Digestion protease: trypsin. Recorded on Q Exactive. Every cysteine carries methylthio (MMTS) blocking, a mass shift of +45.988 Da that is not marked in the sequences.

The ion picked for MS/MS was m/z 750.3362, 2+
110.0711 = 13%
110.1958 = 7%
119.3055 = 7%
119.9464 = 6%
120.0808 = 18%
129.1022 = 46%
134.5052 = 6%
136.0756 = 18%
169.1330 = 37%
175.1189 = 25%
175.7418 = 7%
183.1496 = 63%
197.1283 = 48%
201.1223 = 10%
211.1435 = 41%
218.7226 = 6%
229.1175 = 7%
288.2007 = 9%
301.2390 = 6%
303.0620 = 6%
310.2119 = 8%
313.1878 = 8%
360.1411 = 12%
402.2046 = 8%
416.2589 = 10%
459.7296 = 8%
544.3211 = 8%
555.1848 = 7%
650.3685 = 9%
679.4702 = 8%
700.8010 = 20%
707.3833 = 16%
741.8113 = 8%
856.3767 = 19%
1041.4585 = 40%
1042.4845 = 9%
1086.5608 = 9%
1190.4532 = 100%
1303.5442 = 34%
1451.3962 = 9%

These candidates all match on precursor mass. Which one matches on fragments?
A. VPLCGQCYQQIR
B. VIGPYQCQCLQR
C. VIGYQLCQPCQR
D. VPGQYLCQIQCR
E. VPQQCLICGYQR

VPLCGQCYQQIR, choice A. Tally of matched b and y ions: 12 for A, 3 for B, 2 for C, 4 for D and 4 for E.

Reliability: very strong, 99%
Assignments:
* 175.1189 = y(1)
* 288.2007 = y(2)
* 416.2589 = y(3)
* 544.3211 = y(4)
* 707.3833 = y(5)
* 856.3767 = y(6)
* 1041.4585 = y(8)
* 1190.4532 = y(9)
* 1303.5442 = y(10)
* 700.8010 = y(11)²⁺
* 197.1283 = b(2)
* 310.2119 = b(3)
* 169.1330 = a(2)
* 741.8113 = p-NH3²⁺
* 183.1496 = int(PL-CO)
* 211.1435 = int(PL)
* 360.1411 = int(PLC)
* 136.0756 = immonium Y